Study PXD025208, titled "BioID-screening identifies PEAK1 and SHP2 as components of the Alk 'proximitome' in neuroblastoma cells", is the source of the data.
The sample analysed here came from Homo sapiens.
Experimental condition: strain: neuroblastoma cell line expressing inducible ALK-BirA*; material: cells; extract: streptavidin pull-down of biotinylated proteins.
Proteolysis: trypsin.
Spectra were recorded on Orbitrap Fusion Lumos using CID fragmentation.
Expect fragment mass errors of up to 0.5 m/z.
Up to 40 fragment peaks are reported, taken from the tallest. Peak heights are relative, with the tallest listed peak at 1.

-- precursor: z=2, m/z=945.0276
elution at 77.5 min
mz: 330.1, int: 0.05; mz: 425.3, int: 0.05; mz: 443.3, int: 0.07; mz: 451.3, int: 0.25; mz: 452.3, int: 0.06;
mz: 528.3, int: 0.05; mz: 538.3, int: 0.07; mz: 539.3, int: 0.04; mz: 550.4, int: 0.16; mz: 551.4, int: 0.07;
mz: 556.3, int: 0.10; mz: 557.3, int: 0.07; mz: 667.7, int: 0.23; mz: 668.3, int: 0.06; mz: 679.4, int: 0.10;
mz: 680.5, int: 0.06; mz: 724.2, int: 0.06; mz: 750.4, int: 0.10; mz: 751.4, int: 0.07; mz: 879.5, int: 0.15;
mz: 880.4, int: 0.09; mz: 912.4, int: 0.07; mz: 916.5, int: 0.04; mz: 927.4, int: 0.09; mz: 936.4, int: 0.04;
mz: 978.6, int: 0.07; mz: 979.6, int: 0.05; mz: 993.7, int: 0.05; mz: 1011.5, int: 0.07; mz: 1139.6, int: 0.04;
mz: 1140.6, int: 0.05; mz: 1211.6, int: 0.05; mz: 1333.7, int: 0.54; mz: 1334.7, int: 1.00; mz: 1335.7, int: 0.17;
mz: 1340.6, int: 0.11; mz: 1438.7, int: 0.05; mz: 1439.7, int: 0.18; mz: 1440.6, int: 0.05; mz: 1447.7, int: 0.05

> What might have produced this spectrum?
LSELLPEEVEAEVK(tmtpro), very high, 99%

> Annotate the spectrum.
* 451.3 = y1
* 550.4 = y2
* 679.4 = y3
* 750.4 = y4
* 879.5 = y5
* 978.6 = y6
* 1333.7 = y9
* 667.7 = y9^2+
* 330.1 = b3
* 443.3 = b4
* 556.3 = b5
* 1139.6 = b10
* 1438.7 = b13
* 425.3 = b4-H2O
* 538.3 = b5-H2O
* 528.3 = a5
* 452.3 = y1 iso1
* 551.4 = y2 iso1
* 880.4 = y5 iso1
* 979.6 = y6 iso1

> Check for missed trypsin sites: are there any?
Count: 0.

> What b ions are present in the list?
b3, b4, b5, b10 and b13.

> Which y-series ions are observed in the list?
y1, y2, y3, y4, y5, y6 and y9.